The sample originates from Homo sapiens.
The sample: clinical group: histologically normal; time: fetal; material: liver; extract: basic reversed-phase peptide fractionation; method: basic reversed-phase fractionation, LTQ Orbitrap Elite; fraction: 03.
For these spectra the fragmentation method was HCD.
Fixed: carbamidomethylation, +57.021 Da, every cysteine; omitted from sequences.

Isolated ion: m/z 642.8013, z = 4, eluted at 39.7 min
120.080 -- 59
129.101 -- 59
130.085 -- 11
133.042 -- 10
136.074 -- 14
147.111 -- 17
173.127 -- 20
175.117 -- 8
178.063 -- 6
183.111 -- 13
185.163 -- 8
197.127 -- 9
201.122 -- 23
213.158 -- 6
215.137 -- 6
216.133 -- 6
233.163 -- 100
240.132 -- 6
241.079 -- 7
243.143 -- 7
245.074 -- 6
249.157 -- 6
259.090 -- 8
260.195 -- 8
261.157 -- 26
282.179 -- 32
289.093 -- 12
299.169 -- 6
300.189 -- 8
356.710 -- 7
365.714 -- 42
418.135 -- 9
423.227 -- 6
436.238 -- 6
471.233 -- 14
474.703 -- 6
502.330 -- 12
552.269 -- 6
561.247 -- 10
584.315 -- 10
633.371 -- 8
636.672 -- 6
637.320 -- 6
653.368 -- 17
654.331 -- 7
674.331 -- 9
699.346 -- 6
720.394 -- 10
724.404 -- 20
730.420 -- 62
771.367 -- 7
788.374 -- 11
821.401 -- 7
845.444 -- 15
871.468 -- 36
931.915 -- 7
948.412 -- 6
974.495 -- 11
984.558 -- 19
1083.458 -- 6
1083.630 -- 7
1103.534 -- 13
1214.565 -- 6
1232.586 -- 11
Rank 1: FITSKEDLNCQEEEDPMNKLK (secure, 99%)
Mass error: -4.8 ppm | Intensity explained: 61% | Protein: Eukaryotic translation initiation factor 3 subunit G (EIF3G, O75821) | Position in protein: 130-150 | Protein's organism: Homo sapiens | Neutral mass: 2567.176 Da | Order taken from the database: F1-I2, T3-E6, L8-E12, N18-K19
Fragment matches:
- imm(F), 120.080
- y1-H2O, 129.101
- y1-NH3, 130.085
- imm(C(cam)), 133.042
- y1, 147.111
- internal IT-H2O, 197.127
- internal IT, 215.137
- internal SK, 216.133
- a2, 233.163
- internal EE-H2O, 241.079
- internal NK, 243.143
- internal ED, 245.074
- internal EE, 259.090
- y2, 260.195
- b2, 261.157
- internal CQ, 289.093
- y6 2+, 365.714
- internal CQE, 418.135
- y7 2+, 423.227
- internal PMNK, 471.233
- y4, 502.330
- y9 2+, 552.269
- internal PMNKL, 584.315
- y5, 633.371
- y6, 730.420
- b7, 821.401
- y7, 845.444
- y15 2+, 931.915
- y8, 974.495
- y9, 1103.534
- y10-H2O, 1214.565